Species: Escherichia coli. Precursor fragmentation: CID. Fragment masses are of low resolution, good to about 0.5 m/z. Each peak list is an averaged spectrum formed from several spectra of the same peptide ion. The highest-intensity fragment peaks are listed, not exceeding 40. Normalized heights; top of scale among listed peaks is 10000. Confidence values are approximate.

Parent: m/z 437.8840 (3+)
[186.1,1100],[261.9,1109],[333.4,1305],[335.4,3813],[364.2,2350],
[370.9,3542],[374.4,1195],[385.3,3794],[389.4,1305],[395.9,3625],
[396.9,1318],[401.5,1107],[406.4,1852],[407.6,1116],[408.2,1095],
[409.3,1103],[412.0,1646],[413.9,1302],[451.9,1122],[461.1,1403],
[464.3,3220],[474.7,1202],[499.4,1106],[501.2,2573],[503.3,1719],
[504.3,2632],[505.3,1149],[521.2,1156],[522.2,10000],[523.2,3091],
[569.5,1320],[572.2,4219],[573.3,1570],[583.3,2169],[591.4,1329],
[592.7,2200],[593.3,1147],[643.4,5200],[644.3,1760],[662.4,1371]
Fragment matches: 522.2 -> b4 or y9²⁺; 643.4 -> y6; 572.2 -> y5; 335.4 -> b5²⁺; 385.3 -> b3; 395.9 -> y7²⁺; 370.9 -> b6²⁺; 464.3 -> y8²⁺; 504.3 -> b4-H2O; 501.2 -> y4; 364.2 -> y3; 583.3 -> b10²⁺; 406.4 -> b7²⁺; 644.3 -> y6 13C; 503.3 -> b9²⁺; 573.3 -> y5 13C; 474.7 -> b8²⁺; 505.3 -> b4-H2O 13C; 261.9 -> b4²⁺
Peptide: RLDHFAAHGC[Carbamidomethyl]K
P(correct): 99%
Other possibilities: none found
Chemical formula: C56H86N20O15S
Calculated mass: 1310.6302 Da
Protein match: Uronate isomerase (uxaC, P0A8G3)